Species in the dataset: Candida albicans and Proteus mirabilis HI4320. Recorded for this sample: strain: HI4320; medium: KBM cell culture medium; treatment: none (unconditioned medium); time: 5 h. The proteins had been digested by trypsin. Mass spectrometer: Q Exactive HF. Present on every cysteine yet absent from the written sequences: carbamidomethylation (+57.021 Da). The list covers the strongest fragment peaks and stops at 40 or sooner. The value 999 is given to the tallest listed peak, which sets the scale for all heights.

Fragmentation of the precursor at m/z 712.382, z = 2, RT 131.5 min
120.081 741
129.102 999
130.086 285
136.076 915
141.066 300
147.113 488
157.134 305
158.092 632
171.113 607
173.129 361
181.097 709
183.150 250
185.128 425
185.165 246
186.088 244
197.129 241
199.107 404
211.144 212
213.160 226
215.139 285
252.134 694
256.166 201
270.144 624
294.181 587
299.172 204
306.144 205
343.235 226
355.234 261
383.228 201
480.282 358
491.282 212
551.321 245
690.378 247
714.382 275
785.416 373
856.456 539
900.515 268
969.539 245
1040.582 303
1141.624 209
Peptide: NAPTALAAYASVFK
How sure: confident
Molecular formula: C66H102N16O19 | Monoisotopic mass: 1422.7507 Da | Matched intensity: 77% | Backbone bonds with an ion: 11 of 13 | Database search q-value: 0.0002 | Protein match: Dihydroorotase (pyrC, B4EYX5) | Protein positions: 272-285 | Species: Proteus mirabilis | Specificity: one end was not made by the enzyme
Fragment ions: y1-H2O = 129.10, immonium Y = 136.08, immonium F = 120.08, int PT-H2O = 181.10, int APT-H2O = 252.13, a2 = 158.09, int APT = 270.14, int PT-CO = 171.11, y2 = 294.18, y8 = 856.46, y1 = 147.11, int AL = 185.13, int PT = 199.11, y7 = 785.42, y4 = 480.28, int AL-CO = 157.13, y10 = 1040.58, y1-NH3 = 130.09, y6 = 714.38, y5 = 551.32, y9 = 969.54, b2 = 186.09, y11 = 1141.62, int AAY = 306.14, int PTAL = 383.23, int ALA = 256.17